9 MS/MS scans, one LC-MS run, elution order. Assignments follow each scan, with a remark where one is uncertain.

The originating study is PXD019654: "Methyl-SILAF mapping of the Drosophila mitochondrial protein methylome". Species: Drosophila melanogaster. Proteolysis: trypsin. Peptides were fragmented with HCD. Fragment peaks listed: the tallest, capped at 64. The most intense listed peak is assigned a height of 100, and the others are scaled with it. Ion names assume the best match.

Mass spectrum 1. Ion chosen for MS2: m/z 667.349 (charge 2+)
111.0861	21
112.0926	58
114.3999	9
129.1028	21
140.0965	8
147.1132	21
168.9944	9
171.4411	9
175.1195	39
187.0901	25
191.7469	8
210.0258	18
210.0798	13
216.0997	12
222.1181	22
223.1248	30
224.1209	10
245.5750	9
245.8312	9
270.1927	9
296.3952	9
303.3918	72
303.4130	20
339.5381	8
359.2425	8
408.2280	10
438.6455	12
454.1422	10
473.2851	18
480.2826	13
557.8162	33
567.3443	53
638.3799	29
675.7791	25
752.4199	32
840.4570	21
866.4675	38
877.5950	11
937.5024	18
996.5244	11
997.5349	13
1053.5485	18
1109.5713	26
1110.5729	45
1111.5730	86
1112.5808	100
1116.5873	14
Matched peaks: no assignments
Match: none found
Observed mass: 1332.683 Da

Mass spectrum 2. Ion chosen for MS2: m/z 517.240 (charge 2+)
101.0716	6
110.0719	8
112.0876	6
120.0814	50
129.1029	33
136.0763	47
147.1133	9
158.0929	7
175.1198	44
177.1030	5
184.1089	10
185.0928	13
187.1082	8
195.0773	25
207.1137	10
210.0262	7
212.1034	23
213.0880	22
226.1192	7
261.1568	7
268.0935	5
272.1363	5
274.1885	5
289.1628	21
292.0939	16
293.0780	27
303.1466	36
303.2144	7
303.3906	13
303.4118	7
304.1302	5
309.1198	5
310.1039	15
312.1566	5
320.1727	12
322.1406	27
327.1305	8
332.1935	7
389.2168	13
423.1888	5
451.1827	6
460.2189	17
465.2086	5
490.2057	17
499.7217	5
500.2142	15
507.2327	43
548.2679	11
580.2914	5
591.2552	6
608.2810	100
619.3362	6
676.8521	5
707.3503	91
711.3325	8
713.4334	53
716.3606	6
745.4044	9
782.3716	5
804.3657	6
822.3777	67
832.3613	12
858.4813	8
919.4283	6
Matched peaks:
* 175.12 = y1
* 707.35 = y6
* 822.38 = y7
* 919.43 = y8
* 460.22 = y8²⁺
* 212.10 = b2
* 327.13 = b3
* 158.09 = y1-NH3
* 804.37 = y7-H2O
* 195.08 = b2-NH3
* 309.12 = b3-H2O
* 310.10 = b3-NH3
* 184.11 = a2
* 112.09 = imm(R-NH3)
Match: NPDASTLC(+57.02)R (uncertain)
Observed mass: 1032.465 Da

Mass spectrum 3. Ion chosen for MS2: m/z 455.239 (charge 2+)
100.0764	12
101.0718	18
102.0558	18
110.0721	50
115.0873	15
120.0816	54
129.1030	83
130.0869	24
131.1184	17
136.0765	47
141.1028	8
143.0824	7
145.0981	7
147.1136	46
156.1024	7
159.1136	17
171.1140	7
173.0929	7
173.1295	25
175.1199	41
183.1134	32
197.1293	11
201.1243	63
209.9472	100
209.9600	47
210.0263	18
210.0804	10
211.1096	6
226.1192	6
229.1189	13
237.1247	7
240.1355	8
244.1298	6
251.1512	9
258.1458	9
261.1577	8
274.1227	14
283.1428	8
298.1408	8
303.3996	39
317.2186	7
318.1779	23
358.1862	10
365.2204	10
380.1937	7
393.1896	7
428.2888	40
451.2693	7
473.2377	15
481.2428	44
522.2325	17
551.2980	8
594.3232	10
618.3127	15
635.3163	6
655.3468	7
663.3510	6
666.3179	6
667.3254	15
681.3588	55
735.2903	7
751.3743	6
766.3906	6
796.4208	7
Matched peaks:
* 147.11 = y1
* 261.16 = y2
* 318.18 = y3
* 481.24 = y4
* 594.32 = y5
* 681.36 = y6
* 229.12 = b2
* 129.10 = y1-H2O
* 130.09 = y1-NH3
* 244.13 = y2-NH3
* 663.35 = y6-H2O
* 211.11 = b2-H2O
* 298.14 = b3-H2O
* 102.06 = a1
* 201.12 = a2
* 136.08 = imm(Y)
Match: EVSLYGNK (secure)
Modifications: none
Elemental formula: C40H64N10O14
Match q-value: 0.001
Observed mass: 908.463 Da

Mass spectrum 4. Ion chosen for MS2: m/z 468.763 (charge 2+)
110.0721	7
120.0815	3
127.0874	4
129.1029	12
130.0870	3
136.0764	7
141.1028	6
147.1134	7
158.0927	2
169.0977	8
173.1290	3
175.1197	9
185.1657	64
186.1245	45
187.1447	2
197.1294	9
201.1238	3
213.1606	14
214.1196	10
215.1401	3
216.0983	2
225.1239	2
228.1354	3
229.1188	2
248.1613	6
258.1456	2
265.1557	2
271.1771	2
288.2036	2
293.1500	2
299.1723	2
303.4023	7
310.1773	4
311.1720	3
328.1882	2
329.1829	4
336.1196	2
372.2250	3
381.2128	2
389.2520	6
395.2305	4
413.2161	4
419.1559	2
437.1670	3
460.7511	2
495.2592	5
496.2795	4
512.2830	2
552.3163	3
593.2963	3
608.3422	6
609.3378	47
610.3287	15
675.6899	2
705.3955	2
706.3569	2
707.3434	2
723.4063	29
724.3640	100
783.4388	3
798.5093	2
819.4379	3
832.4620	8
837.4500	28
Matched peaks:
* 175.12 = y1
* 288.20 = y2
* 389.25 = y3
* 552.32 = y4
* 609.34 = y5
* 724.36 = y6
* 837.45 = y7
* 213.16 = b2
* 328.19 = b3
* 158.09 = y1-NH3
* 271.18 = y2-NH3
* 372.23 = y3-NH3
* 706.36 = y6-H2O
* 707.34 = y6-NH3
* 819.44 = y7-H2O
* 310.18 = b3-H2O
* 185.17 = a2
* 187.14 = TI-CO internal
* 197.13 = TI-H2O internal
* 201.12 = LD-CO internal
* 215.14 = TI internal
* 229.12 = LD internal
* 336.12 = DGY internal
* 437.17 = DGYT internal
* 136.08 = imm(Y)
Match: VLDGYTIR (secure)
Modifications: none
Elemental formula: C42H69N11O13
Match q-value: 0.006
Observed mass: 935.511 Da

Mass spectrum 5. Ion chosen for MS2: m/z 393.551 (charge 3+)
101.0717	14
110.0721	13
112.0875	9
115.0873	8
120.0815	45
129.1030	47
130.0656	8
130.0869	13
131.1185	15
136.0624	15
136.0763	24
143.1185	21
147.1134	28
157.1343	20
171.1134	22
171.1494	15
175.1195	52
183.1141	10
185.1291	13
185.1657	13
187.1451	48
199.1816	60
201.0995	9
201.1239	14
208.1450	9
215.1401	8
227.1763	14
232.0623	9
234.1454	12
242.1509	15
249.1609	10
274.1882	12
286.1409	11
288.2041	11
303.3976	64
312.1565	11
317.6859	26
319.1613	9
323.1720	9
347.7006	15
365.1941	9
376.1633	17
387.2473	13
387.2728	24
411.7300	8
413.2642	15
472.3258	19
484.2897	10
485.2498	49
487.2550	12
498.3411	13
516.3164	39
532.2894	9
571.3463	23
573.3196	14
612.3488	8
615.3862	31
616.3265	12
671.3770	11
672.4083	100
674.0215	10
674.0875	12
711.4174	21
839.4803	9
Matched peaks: no assignments
Match: unknown
Observed mass: 1177.631 Da

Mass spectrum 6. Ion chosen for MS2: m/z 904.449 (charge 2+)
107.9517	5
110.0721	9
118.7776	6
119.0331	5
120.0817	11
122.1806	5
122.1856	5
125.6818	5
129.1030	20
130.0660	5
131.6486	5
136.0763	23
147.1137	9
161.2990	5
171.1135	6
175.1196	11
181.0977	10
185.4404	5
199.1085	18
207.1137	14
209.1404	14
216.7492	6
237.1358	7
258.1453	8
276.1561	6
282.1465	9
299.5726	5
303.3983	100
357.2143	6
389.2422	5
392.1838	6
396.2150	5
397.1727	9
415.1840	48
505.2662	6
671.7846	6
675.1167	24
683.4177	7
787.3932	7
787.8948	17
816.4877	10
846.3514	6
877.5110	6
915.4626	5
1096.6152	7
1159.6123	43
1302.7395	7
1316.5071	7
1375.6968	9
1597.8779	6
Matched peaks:
* 147.11 = y1
* 276.16 = y2
* 389.24 = y3
* 816.49 = y7
* 1159.61 = y10
* 1375.70 = y12
* 787.39 = y14²⁺
* 129.10 = y1-H2O
* 258.15 = y2-H2O
* 207.11 = a2
* 357.21 = KDI internal
* 415.18 = PTTD internal
* 136.08 = imm(Y)
Match: YAPTTDPMDIAKDIEK (probable)
Modifications: none
Elemental formula: C79H126N18O28S
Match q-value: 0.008
Observed mass: 1806.883 Da

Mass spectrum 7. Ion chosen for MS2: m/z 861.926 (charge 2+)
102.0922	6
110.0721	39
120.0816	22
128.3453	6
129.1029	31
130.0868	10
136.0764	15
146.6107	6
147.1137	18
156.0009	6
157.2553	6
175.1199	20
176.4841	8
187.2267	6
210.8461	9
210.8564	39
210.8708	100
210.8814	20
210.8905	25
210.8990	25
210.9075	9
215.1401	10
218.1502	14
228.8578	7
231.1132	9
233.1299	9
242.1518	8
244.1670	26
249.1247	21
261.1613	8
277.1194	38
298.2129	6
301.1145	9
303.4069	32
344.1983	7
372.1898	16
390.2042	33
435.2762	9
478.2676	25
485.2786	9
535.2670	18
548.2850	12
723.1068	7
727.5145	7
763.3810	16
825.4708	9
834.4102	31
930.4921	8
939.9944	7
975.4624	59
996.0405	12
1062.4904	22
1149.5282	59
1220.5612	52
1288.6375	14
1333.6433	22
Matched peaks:
* 175.12 = y1
* 535.27 = y4
* 763.38 = y6
* 975.46 = y8
* 1062.49 = y9
* 1149.53 = y10
* 1220.56 = y11
* 1333.64 = y12
* 277.12 = b2
* 390.20 = b3
* 372.19 = b3-H2O
* 485.28 = b4-H2O
* 249.12 = a2
* 298.21 = LLA internal
* 120.08 = imm(F)
Match: EFLLASSPDLDISC(+57.02)R (secure)
Modifications: carbamidomethylation on C14
Elemental formula: C74H119N19O26S
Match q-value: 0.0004
Observed mass: 1721.837 Da

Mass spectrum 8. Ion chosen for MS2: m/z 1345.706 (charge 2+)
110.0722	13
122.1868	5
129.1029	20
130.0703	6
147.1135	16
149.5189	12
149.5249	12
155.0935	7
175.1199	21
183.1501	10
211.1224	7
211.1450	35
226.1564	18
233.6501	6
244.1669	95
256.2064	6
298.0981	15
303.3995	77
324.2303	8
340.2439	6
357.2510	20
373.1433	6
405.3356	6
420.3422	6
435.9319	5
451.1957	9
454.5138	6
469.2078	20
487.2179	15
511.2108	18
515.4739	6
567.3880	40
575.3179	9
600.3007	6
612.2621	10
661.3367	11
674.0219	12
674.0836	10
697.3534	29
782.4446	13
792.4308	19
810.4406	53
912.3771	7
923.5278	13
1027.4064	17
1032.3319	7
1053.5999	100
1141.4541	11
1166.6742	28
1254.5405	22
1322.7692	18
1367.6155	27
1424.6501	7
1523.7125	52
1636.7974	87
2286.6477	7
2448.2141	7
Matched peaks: no assignments
Match: unknown
Observed mass: 2689.397 Da

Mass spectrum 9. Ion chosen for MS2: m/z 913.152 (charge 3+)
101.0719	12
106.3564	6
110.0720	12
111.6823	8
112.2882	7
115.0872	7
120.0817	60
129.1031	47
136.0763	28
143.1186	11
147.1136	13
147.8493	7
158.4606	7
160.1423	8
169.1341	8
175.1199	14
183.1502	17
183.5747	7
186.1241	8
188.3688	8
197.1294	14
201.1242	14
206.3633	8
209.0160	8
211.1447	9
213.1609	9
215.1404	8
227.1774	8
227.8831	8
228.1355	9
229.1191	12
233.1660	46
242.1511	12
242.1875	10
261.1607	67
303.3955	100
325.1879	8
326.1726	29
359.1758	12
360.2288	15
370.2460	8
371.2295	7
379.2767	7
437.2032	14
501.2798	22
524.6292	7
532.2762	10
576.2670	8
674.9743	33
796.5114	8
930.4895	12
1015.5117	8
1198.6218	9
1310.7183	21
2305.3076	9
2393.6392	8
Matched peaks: no assignments
Match: no peptide assigned
Observed mass: 2736.434 Da